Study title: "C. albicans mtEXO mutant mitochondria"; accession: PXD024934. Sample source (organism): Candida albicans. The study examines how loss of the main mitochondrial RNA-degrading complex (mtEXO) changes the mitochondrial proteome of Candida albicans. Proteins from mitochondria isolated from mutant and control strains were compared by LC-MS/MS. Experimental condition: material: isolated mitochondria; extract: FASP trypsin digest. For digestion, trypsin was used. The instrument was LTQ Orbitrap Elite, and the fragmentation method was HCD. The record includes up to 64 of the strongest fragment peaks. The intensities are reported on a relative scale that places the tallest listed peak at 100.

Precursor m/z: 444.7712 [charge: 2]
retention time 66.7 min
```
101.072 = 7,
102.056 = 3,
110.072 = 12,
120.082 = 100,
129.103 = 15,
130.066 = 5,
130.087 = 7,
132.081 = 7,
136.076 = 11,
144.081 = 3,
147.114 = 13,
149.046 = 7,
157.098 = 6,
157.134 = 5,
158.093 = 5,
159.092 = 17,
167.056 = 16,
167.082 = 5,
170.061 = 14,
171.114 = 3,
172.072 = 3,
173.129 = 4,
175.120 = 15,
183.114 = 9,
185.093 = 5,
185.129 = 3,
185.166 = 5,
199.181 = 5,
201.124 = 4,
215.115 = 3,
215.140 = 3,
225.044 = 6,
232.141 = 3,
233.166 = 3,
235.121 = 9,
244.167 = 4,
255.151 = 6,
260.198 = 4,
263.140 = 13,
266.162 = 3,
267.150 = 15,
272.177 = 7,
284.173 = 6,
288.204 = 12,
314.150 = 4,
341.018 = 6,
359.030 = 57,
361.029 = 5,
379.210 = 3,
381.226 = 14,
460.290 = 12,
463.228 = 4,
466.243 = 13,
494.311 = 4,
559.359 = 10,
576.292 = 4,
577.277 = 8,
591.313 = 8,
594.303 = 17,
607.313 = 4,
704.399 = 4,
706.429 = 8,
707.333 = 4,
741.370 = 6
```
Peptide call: (pyro)-QVALIPHK, strong
Modifications: cyclisation to pyroglutamate on the N-terminus
Mass error: +5.6 ppm
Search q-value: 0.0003
Protein's organism: Candida albicans
Measured neutral mass: 887.528 Da
Residues the ladder does not order: Q1-L4
Peak labels: imm Q (101.072), imm H (110.072), y1-H2O (129.103), y1-NH3 (130.087), y1 (147.114), a2 (183.114), y2-H2O (266.162), y2-NH3 (267.150), y2 (284.173), y3 (381.226), y4 (494.311)